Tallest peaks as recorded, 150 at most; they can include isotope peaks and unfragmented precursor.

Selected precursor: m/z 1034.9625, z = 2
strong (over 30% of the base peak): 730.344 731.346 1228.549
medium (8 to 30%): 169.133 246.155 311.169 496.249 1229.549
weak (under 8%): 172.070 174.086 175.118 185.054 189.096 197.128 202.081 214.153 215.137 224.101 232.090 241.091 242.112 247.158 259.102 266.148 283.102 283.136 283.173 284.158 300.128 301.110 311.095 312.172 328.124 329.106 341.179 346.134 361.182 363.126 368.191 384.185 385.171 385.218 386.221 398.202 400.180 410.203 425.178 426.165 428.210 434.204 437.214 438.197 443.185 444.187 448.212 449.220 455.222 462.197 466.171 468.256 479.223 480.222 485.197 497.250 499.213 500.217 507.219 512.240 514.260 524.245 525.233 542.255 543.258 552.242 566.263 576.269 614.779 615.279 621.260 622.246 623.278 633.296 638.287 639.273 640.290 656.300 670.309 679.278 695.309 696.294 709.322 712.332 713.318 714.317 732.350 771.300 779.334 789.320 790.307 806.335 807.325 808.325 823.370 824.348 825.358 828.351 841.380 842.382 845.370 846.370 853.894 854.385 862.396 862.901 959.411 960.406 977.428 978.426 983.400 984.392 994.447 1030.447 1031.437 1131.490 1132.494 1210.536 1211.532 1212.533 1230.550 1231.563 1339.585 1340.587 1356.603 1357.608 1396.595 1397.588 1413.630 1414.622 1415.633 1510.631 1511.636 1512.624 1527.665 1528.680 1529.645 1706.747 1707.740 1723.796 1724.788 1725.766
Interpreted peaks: y7 730.344, y12 1228.549, y7 iso1 731.346, y12 iso1 1229.549, y2 246.155, int. PVN 311.169, int. PV-CO 169.133, int. PVNGQ 496.249, y12 iso2 1230.550, y14 1413.630, y15 1527.665, b2 202.081, b4 346.134, y8 845.370, int. PV 197.128, int. NGQ 300.128, y9 959.411, b8 713.318, y7 iso2 732.350, y10 1030.447, y15 iso1 1528.680, y14 iso1 1414.622, int. PVNG 368.191, y1 175.118, int. PTAND 499.213, y4 448.212, y12-NH3 1211.532, b3 259.102, b6 542.255, int. AND 301.110, y17 1723.796, b14 1339.585, y7-H2O 712.332, b6-H2O 524.245, y17-NH3++ 853.894, b4-H2O 328.124, int. PVNGQ iso1 497.250, b9 841.380, y17++ 862.396, y12-H2O 1210.536, y9 iso1 960.406, b9-NH3 824.348, y3 361.182, y6 633.296, b6-NH3 525.233, y14 iso2 1415.633, y12-NH3 iso1 1212.533, b8-NH3 696.294, y2 iso1 247.158, b14 iso1 1340.587, y17++ iso1 862.901, y15-NH3 1510.631, y10-NH3++ 507.219, y5 576.269, b8 iso1 714.317, a2 174.086, int. PGQSD 485.197, y17 iso1 1724.788, y11 1131.490, y15-NH3 iso1 1511.636, b7-NH3 639.273, y13 1356.603, int. SPV-H2O 266.148, y11 iso1 1132.494, y12++ 614.779, b5 443.185, int. PVN iso1 312.172, b9-H2O 823.370, b8-H2O 695.309, a6 514.260, y8 iso1 846.370, int. SGS 232.090, int. GSPV 341.179, y12++ iso1 615.279, y12 iso3 1231.563, y14-NH3 1396.595, b4-NH3 329.106, b5-NH3 426.165, int. SPVN 398.202, y8-NH3 828.351, b9-NH3 iso1 825.358, int. GQP 283.136, y14-NH3 iso1 1397.588, int. SPV 284.158, int. GQPT 384.185, y17-NH3 1706.747, int. GSP 242.112, b5-H2O 425.178, b9 iso1 842.382, b6 iso1 543.258, b3-H2O 241.091, b7 656.300, int. GSP-H2O 224.101, y13 iso1 1357.608, b5 iso1 444.187, y17-NH3 iso1 1707.740, b2-NH3 185.054, int. PTAND iso1 500.217, int. NG 172.070, b7-H2O 638.287, y4 iso1 449.220
Matches: {"NSGSPVNGQPTANDPGQSDAR": "99%"}
Modified residues: none; Mass error: -4.9 ppm; Explained intensity: 88%; Cleavages seen: 19 of 20; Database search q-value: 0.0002; Protein match: Uncharacterized protein (NITMOv2_0568, A0A0K2G824); Position in protein: 38-58; Measured neutral mass: 2067.910 Da; Residues the ladder does not order: N1-S2

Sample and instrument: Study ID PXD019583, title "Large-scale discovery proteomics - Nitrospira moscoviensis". Organism(s): Nitrospira moscoviensis. Recorded for this sample: run type: fraction series; strain: M-1; genome: NZ_CP011801.1; material: cells; medium: NOB mineral salts medium with nitrite; setting: membrane bioreactor, steady state; extract: soluble protein fraction, high pH reversed-phase fractionated; fraction: high pH fraction 2. Proteolytic enzyme: trypsin. Instrument: Q Exactive.